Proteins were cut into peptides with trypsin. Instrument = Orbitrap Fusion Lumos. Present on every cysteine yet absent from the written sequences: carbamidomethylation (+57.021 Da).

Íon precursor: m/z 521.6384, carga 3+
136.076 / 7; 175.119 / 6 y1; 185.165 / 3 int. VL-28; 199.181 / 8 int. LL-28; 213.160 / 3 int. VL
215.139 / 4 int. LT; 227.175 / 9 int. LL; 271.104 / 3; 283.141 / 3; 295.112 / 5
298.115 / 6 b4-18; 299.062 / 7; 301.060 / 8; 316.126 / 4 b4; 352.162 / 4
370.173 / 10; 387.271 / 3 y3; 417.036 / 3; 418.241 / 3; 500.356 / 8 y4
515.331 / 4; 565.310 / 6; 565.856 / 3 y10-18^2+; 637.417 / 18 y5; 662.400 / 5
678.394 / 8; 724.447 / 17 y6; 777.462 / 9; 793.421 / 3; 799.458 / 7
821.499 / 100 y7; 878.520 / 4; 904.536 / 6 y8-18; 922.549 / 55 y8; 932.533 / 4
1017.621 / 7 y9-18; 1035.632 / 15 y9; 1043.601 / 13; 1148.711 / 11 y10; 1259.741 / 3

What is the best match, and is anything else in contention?
GGNSVLLTPSHLVLR - confident

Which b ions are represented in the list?
b4.